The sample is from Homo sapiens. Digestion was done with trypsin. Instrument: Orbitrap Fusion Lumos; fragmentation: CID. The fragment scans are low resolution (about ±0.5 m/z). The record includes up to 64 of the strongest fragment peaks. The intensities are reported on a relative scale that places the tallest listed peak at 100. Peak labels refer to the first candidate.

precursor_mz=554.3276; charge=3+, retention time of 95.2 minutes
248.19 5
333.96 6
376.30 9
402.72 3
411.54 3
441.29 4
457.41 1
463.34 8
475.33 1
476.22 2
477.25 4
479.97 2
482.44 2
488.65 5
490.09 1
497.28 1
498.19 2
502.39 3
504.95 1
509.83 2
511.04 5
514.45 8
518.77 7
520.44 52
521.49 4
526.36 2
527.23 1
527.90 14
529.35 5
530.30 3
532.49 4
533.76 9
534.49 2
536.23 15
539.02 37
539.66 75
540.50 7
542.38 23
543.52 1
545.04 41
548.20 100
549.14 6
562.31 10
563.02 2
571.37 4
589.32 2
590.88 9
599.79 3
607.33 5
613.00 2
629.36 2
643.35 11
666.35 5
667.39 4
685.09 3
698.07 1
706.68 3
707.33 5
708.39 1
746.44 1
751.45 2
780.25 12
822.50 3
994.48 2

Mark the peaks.
376.30: y1
463.34: y2
502.39: y3-H2O
520.44: y3
521.49: y3 13C
527.90: b8 2+
548.20: precursor-H2O 3+
562.31: b9-H2O 2+
571.37: b9 2+
590.88: b10-H2O 2+
607.33: y4
643.35: b11 2+
751.45: b5
822.50: b6

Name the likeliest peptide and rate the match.
(tmt)-IPLPTAMTSGSK(tmt)
Match confidence: confident

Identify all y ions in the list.
y1, y2, y3 and y4.

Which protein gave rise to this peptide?
Transmembrane protein 131 (TMEM131, Q92545), residues 1505 to 1516.

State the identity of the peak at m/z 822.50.
Identity of m/z 822.50: b6 - the first 6 residues (IPLPTA), charge 1+.